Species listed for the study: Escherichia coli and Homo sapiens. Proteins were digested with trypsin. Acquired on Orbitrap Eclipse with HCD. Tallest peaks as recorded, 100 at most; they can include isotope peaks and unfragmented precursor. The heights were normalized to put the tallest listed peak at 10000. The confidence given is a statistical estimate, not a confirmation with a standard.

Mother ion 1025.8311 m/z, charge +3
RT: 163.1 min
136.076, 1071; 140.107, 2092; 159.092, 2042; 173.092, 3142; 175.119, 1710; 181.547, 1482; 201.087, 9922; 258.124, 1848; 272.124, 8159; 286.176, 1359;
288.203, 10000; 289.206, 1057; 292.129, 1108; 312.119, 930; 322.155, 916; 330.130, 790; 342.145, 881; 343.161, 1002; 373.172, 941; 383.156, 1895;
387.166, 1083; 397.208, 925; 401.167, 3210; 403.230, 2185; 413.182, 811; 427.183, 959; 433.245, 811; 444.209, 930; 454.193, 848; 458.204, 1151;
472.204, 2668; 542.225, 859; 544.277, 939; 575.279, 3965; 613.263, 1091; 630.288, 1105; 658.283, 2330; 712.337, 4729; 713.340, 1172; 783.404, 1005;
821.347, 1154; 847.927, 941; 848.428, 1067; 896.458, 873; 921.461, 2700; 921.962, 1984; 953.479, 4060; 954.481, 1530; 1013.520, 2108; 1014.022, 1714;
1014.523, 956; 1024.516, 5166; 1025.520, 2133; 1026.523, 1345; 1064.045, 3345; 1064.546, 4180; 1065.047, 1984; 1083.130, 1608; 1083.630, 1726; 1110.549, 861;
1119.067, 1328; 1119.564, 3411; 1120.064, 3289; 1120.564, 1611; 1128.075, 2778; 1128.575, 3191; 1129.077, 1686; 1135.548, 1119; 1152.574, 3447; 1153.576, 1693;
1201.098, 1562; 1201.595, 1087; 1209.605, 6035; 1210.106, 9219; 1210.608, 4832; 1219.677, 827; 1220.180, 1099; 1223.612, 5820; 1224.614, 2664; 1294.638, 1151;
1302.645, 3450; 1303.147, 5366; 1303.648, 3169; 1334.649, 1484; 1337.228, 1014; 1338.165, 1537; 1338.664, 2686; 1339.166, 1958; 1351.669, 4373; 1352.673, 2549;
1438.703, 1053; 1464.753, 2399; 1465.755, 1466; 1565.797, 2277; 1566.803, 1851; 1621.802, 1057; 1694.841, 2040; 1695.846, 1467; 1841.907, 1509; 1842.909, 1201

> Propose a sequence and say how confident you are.
AEAEAWYQTK[Propionyl]FETLQAQAGK[Propionyl]HGDDLR
ID confidence: 0.90

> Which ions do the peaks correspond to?
  136.076 immonium Y
  159.092 immonium W
  173.092 a2
  175.119 y1
  201.087 b2
  258.124 internal AW
  272.124 b3
  286.176 internal TK[Propionyl]
  288.203 y2
  289.206 y2 iso1
  292.129 internal YQ
  312.119 internal EAE-H2O
  330.130 internal EAE
  373.172 a4
  383.156 b4-H2O
  387.166 internal EAW
  401.167 b4
  403.230 y3
  433.245 internal TK[Propionyl]F
  444.209 a5
  454.193 b5-H2O
  458.204 internal AEAW
  472.204 b5
  575.279 y5
  630.288 a6
  658.283 b6
  712.337 y6
  713.340 y6 iso1
  783.404 y14²⁺
  821.347 b7
  847.927 y15²⁺
  848.428 y15²⁺ iso1
  896.458 y7
  921.461 y16²⁺
  921.962 y16²⁺ iso1
  953.479 y8
  954.481 y8 iso1
  1013.520 y17²⁺
  1014.022 y17²⁺ iso1
  1014.523 y17²⁺ iso2
  1064.045 y18²⁺
  1064.546 y18²⁺ iso1
  1065.047 y18²⁺ iso2
  1119.067 y19-H2O²⁺
  1119.564 y19-NH3²⁺
  1120.064 y19-NH3²⁺ iso1
  1120.564 y19-NH3²⁺ iso2
  1128.075 y19²⁺
  1128.575 y19²⁺ iso1
  1129.077 y19²⁺ iso2
  1135.548 y10-NH3
  1152.574 y10
  1153.576 y10 iso1
  1201.098 y20-NH3²⁺
  1201.595 y20-NH3²⁺ iso1
  1209.605 y20²⁺
  1210.106 y20²⁺ iso1
  1210.608 y20²⁺ iso2
  1223.612 y11
  1224.614 y11 iso1
  1302.645 y21²⁺
  1303.147 y21²⁺ iso1
  1303.648 y21²⁺ iso2
  1334.649 y12-NH3
  1338.165 y22²⁺
  1338.664 y22²⁺ iso1
  1339.166 y22²⁺ iso2
  1351.669 y12
  1352.673 y12 iso1
  1464.753 y13
  1465.755 y13 iso1
  1565.797 y14
  1566.803 y14 iso1
  1694.841 y15
  1695.846 y15 iso1
  1841.907 y16
  1842.909 y16 iso1

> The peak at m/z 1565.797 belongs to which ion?
m/z 1565.797 = y14; the last 14 residues (TLQAQAGKHGDDLR), charge 1+.

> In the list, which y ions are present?
y1, y2, y3, y5, y6, y7, y8, y10, y11, y12, y13, y14, y15, y16, y17, y18, y19, y20, y21 and y22.

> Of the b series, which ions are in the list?
b2, b3, b4, b5, b6 and b7.

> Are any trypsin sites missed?
Missed cleavages: none.